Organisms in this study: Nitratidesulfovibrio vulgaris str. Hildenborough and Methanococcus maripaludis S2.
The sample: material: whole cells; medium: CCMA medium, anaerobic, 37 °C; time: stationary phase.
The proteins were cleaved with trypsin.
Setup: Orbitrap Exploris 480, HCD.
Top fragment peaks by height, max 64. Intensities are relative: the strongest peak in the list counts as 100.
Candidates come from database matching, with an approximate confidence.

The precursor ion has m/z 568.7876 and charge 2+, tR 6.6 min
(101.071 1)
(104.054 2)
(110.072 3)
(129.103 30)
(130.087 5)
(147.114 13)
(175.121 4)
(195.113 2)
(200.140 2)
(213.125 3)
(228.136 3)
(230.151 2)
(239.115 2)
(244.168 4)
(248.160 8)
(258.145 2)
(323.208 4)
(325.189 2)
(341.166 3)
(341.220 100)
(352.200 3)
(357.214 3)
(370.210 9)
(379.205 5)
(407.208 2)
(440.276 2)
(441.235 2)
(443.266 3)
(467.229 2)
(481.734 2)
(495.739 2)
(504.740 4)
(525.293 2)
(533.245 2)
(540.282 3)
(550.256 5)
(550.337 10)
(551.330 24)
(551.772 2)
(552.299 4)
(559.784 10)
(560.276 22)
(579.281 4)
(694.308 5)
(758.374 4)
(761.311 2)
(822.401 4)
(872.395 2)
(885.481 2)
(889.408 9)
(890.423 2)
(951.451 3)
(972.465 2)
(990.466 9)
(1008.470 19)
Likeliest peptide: KGEKDAEMTK, 99%
Monoisotopic mass: 1135.5543 Da | Bonds covered: 8 of 9 | Protein: A-type ATP synthase subunit E (atpE, Q6LYF0) | Protein's organism: Methanococcus maripaludis | Precursor neutral mass: 1135.561 Da
Peaks accounted for:
147.11 → y1+
248.16 → y2+
379.21 → y3+
579.28 → y5+
694.31 → y6+
822.40 → y7+
951.45 → y8+
1008.47 → y9+
504.74 → y9++
443.27 → b4+
758.37 → b7+
889.41 → b8+
990.47 → b9+
495.74 → b9++
129.10 → y1-H2O+
130.09 → y1-NH3+
230.15 → y2-H2O+
467.23 → y8-H2O++
540.28 → b5-H2O+
872.40 → b8-NH3+
972.47 → b9-H2O+
559.78 → precursor-H2O++
560.28 → precursor-NH3++
104.05 → imm(M)